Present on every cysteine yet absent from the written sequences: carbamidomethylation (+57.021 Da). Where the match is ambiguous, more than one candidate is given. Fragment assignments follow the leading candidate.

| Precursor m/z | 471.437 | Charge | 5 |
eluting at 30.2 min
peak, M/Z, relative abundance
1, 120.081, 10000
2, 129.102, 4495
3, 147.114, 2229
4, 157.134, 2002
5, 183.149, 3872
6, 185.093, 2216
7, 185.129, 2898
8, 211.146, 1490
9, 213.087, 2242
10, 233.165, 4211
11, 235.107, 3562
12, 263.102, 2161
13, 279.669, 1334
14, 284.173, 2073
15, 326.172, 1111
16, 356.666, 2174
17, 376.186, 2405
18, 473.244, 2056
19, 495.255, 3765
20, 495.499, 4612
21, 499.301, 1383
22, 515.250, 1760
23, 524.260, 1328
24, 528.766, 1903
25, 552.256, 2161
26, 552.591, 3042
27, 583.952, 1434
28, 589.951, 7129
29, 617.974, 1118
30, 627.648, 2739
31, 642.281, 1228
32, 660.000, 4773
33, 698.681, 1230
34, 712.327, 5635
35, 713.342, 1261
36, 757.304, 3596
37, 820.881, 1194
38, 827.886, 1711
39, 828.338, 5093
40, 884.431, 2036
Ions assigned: 147.114 (y1) | 284.173 (y2) | 712.327 (y6) | 356.666 (y6++) | 827.886 (y14++) | 552.256 (y14+++) | 884.431 (y15++) | 589.951 (y15+++) | 627.648 (y16+++) | 660.000 (y17+++) | 376.186 (b3) | 473.244 (b4) | 129.102 (y1-H2O) | 233.165 (a2) | 183.149 (int. PI-CO) | 185.093 (int. PS) | 211.146 (int. PI) | 213.087 (int. DP) | 235.107 (int. FD-CO) | 263.102 (int. FD) | 326.172 (int. DPI) | 120.081 (imm F) | 552.591 (y14+++ M+1)
Rank 1: LFDPIIEDRHGGYKPSDEHK (good)
Elemental formula: C105H157N29O33
Theoretical neutral mass: 2352.1499 Da
Bonds covered: 7 of 19
Neutral mass: 2352.149 Da

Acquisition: The biological source of the sample is Homo sapiens. The data were collected using HCD fragmentation.